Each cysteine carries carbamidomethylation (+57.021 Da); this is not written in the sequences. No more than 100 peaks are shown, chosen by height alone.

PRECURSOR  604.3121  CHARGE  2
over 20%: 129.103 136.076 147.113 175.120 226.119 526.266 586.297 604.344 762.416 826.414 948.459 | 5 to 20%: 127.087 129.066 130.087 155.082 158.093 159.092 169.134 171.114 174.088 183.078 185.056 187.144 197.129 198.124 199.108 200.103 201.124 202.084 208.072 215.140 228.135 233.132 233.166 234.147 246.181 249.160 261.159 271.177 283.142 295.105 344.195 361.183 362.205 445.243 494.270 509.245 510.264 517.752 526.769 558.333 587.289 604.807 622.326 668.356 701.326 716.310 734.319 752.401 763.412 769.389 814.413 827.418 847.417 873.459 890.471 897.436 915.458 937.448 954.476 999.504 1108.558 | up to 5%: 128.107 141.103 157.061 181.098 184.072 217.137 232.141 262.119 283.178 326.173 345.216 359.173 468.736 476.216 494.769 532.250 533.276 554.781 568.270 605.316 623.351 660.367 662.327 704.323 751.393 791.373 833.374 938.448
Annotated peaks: y1 at 147.113; y2 at 234.147; y4 at 362.205; y5 at 509.245; y6 at 622.326; y7 at 769.389; y8 at 826.414; y9 at 954.476; y10++ at 526.266; y11 at 1108.558; y11++ at 554.781; b6 at 586.297; y1-NH3 at 130.087; y4-H2O at 344.195; y5-CH4SO at 445.243; y7-H2O at 751.393; y8-CH4SO at 762.416; y9-NH3 at 937.448; y9-H2O++ at 468.736; y10-CH4SO++ at 494.270; y10-NH3++ at 517.752; a2 at 129.103; int GPQ at 283.142; y10-CH4SO++ isotope at 494.769; y10++ isotope at 526.769; y8 isotope at 827.418; y9-NH3 isotope at 938.448
Match: VGPQGFLM(+15.99)GASK
Match confidence: almost certain
Chemical formula: C53H86N14O16S | Theoretical neutral mass: 1206.6067 Da | Precursor mass error: +2.4 ppm | Intensity explained: 38% | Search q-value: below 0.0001 | Source protein: Fatty acyl-CoA reductase (A0A8R2AKD1) | Residues: 252-263 | Protein's organism: Bombyx mori | Order not shown by the fragments: G9-A10

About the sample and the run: The sample was prepared from Bombyx mori. The enzyme used for digestion was trypsin. Mass spectrometer: Orbitrap Exploris 480. Fragmentation method: HCD.